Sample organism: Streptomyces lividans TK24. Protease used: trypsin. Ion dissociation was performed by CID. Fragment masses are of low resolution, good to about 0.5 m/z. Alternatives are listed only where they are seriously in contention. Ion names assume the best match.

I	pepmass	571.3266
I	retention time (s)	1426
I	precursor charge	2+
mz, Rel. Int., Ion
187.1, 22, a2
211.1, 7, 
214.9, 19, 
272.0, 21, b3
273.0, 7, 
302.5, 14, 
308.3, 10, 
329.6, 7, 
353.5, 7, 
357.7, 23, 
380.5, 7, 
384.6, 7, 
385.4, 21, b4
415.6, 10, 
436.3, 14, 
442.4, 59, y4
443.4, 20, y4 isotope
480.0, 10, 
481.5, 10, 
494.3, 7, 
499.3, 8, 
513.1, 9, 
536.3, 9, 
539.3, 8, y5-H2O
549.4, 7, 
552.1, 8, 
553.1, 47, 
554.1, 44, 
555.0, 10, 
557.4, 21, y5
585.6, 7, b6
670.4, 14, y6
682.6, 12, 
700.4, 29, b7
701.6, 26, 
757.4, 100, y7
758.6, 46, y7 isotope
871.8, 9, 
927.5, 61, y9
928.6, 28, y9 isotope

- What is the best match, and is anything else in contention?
  1. TLGISIDPPTK (0.99)